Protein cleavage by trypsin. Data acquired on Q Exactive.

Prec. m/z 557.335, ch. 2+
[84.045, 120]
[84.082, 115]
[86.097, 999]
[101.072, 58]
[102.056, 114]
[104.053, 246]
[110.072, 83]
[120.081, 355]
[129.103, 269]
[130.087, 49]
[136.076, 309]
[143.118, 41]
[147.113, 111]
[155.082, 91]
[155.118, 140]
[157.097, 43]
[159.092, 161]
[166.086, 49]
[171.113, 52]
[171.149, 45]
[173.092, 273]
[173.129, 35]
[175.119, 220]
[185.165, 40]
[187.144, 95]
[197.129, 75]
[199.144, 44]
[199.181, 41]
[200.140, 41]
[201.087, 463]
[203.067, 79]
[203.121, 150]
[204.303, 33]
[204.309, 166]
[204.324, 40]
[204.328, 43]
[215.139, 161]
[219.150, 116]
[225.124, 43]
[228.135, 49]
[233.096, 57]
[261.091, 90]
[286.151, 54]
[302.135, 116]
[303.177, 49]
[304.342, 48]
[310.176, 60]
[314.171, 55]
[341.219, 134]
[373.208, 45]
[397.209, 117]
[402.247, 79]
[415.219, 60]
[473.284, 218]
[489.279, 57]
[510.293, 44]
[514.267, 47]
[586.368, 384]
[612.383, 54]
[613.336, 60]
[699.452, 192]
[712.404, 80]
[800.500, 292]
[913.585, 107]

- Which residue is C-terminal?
  Arginine, written R.

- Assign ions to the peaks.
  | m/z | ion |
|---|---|
| 84.05 | Imm-E-H2O |
| 86.10 | Imm-L/I |
| 101.07 | Imm-Q |
| 102.06 | Imm-E |
| 143.12 | AV-CO internal |
| 171.11 | AV internal |
| 173.09 | a2 |
| 175.12 | y1 |
| 187.14 | LT-CO internal |
| 197.13 | LT-H2O internal |
| 200.14 | VQ-CO internal |
| 201.09 | b2 |
| 215.14 | LT internal |
| 228.14 | VQ internal |
| 286.15 | y2-NH3 |
| 303.18 | y2 |
| 314.17 | b3 |
| 397.21 | b4-H2O |
| 402.25 | y3 |
| 415.22 | b4 |
| 473.28 | y4 |
| 510.29 | b5-H2O |
| 586.37 | y5 |
| 699.45 | y6 |
| 800.50 | y7 |
| 913.59 | y8 |

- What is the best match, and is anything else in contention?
  1. AELTILAVQR	0.99

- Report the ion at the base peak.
  What appears at m/z 86.097 is Imm-L/I, namely the immonium ion of leucine or isoleucine.

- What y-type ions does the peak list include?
  y1, y2, y3, y4, y5, y6, y7 and y8.

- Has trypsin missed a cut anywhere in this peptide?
  Zero missed sites.